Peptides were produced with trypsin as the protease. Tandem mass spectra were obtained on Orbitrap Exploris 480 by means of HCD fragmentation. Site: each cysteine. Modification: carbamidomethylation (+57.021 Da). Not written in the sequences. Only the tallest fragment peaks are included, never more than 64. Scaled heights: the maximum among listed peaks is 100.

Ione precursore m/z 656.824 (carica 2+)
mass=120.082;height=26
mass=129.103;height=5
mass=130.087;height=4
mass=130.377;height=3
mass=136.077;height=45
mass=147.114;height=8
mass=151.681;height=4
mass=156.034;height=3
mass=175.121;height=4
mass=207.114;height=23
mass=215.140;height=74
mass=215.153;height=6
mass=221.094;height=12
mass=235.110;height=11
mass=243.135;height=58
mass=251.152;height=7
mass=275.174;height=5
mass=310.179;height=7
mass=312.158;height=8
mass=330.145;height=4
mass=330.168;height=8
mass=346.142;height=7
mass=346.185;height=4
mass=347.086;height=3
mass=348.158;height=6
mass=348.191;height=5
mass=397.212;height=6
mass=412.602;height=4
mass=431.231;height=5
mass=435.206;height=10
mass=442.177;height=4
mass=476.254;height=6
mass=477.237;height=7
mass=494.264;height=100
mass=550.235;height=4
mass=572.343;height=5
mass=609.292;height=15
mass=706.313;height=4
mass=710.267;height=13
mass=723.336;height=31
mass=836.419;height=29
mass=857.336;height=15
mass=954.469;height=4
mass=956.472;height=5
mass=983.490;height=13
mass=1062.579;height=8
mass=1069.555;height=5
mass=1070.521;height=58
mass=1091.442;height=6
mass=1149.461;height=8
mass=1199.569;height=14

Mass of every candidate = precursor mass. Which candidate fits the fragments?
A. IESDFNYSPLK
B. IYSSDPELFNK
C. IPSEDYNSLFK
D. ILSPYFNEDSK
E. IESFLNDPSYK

Best fit: E
Count the b and y ions that match: 7 for A, 2 for B, 2 for C, 2 for D and 13 for E.

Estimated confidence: 0.99
Explained peaks: 120.082: Imm-F, 129.103: y1-H2O, 130.087: y1-NH3, 136.077: Imm-Y, 147.114: y1, 207.114: SF-CO internal, 215.140: a2, 235.110: SF internal, 243.135: b2, 310.179: y2, 312.158: b3-H2O, 330.145: PSY-H2O internal, 330.168: b3, 348.158: PSY internal, 348.191: SFL internal, 397.212: y3, 476.254: y4-H2O, 477.237: b4, 494.264: y4, 609.292: y5, 706.313: y6-NH3, 723.336: y6, 836.419: y7, 983.490: y8, 1070.521: y9, 1199.569: y10